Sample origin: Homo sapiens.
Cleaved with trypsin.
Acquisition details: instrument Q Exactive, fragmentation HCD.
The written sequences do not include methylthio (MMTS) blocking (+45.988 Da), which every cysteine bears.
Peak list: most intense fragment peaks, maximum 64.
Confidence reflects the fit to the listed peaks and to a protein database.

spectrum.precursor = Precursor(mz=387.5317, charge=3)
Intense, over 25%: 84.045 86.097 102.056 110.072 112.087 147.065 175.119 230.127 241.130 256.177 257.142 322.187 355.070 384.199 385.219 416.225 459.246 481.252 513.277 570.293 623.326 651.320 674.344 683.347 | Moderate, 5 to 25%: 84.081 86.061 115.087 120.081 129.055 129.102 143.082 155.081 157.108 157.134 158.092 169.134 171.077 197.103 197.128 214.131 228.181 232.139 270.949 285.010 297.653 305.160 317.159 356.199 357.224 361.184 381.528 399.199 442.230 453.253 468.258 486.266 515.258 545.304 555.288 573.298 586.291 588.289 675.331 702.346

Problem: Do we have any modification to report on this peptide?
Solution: None.

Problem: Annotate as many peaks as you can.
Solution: 175.119 [y1] | 322.187 [y2] | 459.246 [y3] | 230.127 [y3++] | 588.289 [y4] | 256.177 [b2] | 385.219 [b3] | 486.266 [b4] | 573.298 [b5] | 702.346 [b6] | 157.108 [y1-H2O] | 158.092 [y1-NH3] | 305.160 [y2-NH3] | 120.081 [b2-NH3++] | 468.258 [b4-H2O] | 555.288 [b5-H2O] | 228.181 [a2] | 357.224 [a3] | 545.304 [a5] | 674.344 [a6] | 381.528 [precursor-H2O+++] | 84.045 [Imm-E-H2O] | 102.056 [Imm-E] | 110.072 [Imm-H] | 112.087 [Imm-R-NH3]

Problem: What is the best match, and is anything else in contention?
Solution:
* RVETSEHFR: 99%